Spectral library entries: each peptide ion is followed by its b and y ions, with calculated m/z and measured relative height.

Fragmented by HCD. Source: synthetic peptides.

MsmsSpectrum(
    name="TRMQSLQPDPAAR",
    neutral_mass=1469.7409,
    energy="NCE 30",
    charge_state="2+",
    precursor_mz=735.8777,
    ions=[(175.119, 64, "y1"), (246.156, 7, "y2"), (258.156, 14, "b2"), (414.246, 1000, "y4"), (626.326, 33, "y6"), (717.371, 10, "b6"), (754.384, 11, "y7"), (845.430, 42, "b7"), (867.468, 9, "y8"), (954.500, 9, "y9"), (1057.510, 883, "b9"), (1213.599, 28, "y11"), (1296.636, 22, "b12")]
)

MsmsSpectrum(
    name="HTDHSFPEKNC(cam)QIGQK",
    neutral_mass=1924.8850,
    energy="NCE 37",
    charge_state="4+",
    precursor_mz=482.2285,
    ions=[(147.113, 660, "y1"), (239.114, 220, "b2"), (246.104, 1000, "b4++"), (289.620, 718, "b5++"), (332.193, 738, "y3"), (354.141, 667, "b3"), (363.154, 112, "b6++"), (401.205, 115, "y10+++"), (445.277, 342, "y4"), (476.201, 97, "b8++"), (488.256, 93, "y8++"), (491.200, 455, "b4"), (573.336, 117, "y5"), (578.232, 410, "b5"), (601.303, 356, "y10++"), (677.286, 105, "b11++"), (725.300, 197, "b6"), (733.366, 209, "y6"), (847.409, 399, "y7"), (975.504, 242, "y8"), (1104.547, 90, "y9")]
)

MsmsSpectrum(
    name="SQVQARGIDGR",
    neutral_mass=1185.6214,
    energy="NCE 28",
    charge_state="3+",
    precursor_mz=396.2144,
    ions=[(175.119, 10, "y1"), (216.098, 199, "b2"), (232.140, 282, "y2"), (315.166, 14, "b3"), (337.191, 15, "y6++"), (347.167, 20, "y3"), (372.709, 87, "y7++"), (436.738, 275, "y8++"), (460.251, 5, "y4"), (478.251, 9, "b9++"), (486.273, 1000, "y9++"), (517.273, 23, "y5"), (550.302, 65, "y10++"), (727.385, 24, "b7")]
)

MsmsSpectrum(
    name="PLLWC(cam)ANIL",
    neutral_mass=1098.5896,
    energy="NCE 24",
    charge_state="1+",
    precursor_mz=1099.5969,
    ions=[(324.228, 37, "b3"), (510.307, 121, "b4"), (590.297, 76, "y5"), (670.338, 157, "b5"), (741.375, 250, "b6"), (776.376, 122, "y6"), (855.418, 302, "b7"), (968.502, 1000, "b8")]
)

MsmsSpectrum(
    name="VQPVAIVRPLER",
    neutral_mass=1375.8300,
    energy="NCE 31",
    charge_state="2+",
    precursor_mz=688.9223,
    ions=[(175.119, 552, "y1"), (228.134, 282, "b2"), (325.187, 35, "b3"), (477.298, 32, "y8++"), (514.298, 103, "y4"), (575.359, 1000, "y10++"), (639.388, 137, "y11++"), (769.468, 42, "y6"), (863.546, 76, "b8"), (953.589, 73, "y8"), (1149.710, 271, "y10"), (1202.726, 320, "b11")]
)